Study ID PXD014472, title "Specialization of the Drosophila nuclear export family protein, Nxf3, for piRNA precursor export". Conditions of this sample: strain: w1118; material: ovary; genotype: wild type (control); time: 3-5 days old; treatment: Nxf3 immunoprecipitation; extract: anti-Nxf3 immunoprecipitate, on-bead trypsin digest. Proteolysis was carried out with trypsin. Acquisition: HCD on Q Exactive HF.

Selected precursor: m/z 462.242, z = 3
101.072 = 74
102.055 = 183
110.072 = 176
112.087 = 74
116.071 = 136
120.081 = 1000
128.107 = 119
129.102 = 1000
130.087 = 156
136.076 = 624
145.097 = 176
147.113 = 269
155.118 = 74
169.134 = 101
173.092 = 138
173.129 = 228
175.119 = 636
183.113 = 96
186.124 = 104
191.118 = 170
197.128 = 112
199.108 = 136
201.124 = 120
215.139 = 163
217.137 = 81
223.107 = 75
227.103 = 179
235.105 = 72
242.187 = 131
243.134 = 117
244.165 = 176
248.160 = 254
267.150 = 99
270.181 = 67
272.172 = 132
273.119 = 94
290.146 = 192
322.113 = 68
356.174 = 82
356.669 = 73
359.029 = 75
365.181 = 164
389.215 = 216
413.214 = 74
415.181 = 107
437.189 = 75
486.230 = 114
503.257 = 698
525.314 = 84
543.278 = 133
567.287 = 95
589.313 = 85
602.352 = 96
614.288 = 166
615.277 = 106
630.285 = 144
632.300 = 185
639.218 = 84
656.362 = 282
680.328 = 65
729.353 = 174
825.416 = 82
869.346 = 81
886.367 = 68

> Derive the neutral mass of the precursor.
1383.704 Da, found by subtracting 1.00728 from the m/z and multiplying the difference by 3.

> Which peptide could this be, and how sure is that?
#1 IKLEGDPENVDR, probability 99%

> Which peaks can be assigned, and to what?
175.12: y1, 290.15: y2, 389.22: y3, 503.26: y4, 632.30: y5, 729.35: y6, 365.18: y6²⁺, 242.19: b2, 656.36: b6, 273.12: y2-NH3, 486.23: y4-NH3, 614.29: y5-H2O, 615.28: y5-NH3, 356.17: y6-H2O²⁺, 356.67: y6-NH3²⁺, 169.13: b3-H2O²⁺, 415.18: internal LEGD, 102.06: imm E, 112.09: imm R-NH3

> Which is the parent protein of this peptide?
Drosophila dodeca-satellite protein 1 (Dp1, Q9U982), residues 424 to 435.

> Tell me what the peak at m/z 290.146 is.
mz=290.146; ion=y2; description=the last 2 residues (DR), charge 1+

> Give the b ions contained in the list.
b2 and b6.

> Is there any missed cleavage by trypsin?
The chain stayed uncut after K2, which makes 1.